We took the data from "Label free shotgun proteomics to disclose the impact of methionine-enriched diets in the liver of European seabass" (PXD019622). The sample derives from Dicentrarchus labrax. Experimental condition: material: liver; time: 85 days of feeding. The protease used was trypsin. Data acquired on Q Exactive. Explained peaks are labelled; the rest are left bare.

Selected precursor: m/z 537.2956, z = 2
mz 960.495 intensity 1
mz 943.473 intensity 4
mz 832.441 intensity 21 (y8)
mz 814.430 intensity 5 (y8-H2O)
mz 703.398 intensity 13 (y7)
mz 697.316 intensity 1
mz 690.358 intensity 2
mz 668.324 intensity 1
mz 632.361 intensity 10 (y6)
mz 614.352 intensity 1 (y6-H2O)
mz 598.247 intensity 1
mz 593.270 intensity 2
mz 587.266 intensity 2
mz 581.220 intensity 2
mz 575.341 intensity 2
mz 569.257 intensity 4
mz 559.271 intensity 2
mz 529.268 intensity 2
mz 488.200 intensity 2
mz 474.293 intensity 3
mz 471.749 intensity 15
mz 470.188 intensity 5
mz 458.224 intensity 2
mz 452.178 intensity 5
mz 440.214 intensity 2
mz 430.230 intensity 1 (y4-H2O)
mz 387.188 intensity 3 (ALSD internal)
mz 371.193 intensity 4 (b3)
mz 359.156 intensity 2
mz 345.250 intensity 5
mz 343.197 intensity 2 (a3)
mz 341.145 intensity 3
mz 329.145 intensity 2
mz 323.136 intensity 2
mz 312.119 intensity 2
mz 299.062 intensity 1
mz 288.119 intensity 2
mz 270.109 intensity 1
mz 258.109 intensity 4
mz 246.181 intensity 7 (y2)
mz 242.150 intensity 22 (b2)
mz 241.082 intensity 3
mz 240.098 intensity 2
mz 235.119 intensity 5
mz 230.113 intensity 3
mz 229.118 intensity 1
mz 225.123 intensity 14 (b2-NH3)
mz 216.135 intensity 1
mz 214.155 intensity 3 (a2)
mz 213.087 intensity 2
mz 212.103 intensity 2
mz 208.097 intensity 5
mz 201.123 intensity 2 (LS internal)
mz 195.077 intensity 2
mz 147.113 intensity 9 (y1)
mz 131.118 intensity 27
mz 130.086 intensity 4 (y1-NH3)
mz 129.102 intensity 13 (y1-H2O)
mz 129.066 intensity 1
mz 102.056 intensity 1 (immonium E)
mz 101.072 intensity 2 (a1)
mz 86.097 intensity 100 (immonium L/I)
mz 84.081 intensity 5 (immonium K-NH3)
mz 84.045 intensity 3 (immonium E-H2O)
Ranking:
1. QLEAALSDVK 75%
2. LQEAALSDVK 25%
Two adjacent residues could be the other way round.
Observed mass: 1072.577 Da